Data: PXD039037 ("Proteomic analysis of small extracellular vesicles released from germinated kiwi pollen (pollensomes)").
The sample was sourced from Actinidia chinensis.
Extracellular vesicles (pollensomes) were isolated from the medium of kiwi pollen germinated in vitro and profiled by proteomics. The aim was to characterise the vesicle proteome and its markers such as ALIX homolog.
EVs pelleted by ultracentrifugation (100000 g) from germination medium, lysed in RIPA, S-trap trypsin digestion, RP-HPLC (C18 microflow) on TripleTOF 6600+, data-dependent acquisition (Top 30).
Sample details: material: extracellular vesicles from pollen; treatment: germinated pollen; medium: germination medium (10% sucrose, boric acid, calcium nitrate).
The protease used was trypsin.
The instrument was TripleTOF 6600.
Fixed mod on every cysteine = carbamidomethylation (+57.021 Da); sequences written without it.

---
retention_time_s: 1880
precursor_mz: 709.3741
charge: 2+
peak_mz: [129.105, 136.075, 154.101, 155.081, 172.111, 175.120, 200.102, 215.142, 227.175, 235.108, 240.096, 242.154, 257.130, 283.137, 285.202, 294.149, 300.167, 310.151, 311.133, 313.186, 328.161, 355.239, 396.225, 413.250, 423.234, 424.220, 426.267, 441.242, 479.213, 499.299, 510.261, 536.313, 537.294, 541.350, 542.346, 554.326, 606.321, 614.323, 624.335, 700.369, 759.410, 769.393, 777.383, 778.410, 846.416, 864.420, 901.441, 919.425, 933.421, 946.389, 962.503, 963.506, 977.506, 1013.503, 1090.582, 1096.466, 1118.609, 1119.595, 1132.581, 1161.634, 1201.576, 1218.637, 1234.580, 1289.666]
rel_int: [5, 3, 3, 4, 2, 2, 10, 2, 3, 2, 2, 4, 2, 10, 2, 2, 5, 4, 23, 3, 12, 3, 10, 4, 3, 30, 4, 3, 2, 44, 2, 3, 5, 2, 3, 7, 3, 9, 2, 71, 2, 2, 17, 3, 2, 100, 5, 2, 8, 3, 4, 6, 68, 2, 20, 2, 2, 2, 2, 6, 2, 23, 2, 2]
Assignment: QAGALLSYDPNLR
Certainty: very strong, 99%
PTMs: none; Chemical formula: C62H100N18O20; Monoisotopic mass: 1416.7361 Da; Matched intensity: 82%; Bonds covered: 10 of 12; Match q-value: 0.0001; Measured neutral mass: 1416.734 Da
Interpreted peaks: imm Y 136.075, a2 172.111, y1 175.120, b2 200.102, LL internal 227.175, b3-NH3 240.096, a4 300.167, b4-H2O 310.151, b4-NH3 311.133, AGAL internal 313.186, b4 328.161, a5 413.250, b5-H2O 423.234, b5-NH3 424.220, b5 441.242, LSYD internal 479.213, y4 499.299, b6-H2O 536.313, b6-NH3 537.294, b6 554.326, y5 614.323, b7-NH3 624.335, p-H2O 2+ 700.369, y6 777.383, y7-H2O 846.416, y7 864.420, b9-H2O 901.441, y8 977.506, y9 1090.582, y10 1161.634, y11 1218.637, y12 1289.666